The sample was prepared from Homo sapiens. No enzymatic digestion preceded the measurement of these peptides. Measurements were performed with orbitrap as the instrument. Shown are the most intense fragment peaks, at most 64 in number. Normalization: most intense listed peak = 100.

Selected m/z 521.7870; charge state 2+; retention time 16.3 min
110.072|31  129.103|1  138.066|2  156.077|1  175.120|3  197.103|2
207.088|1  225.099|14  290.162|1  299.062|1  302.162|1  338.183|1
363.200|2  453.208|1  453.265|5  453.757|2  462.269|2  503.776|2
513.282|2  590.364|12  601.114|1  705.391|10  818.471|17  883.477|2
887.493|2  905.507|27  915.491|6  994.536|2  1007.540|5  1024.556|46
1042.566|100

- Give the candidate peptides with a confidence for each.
  HSIDKVTSR (near certain)

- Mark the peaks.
  110.072: H immonium
175.120: y1
197.103: a2
207.088: b2-H2O
225.099: b2
338.183: b3
363.200: y3
453.208: b4
462.269: y4
590.364: y5
705.391: y6
818.471: y7
887.493: y8-H2O
905.507: y8
1042.566: precursor

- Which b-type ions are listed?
  b2, b3 and b4.

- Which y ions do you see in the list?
  y1, y3, y4, y5, y6, y7 and y8.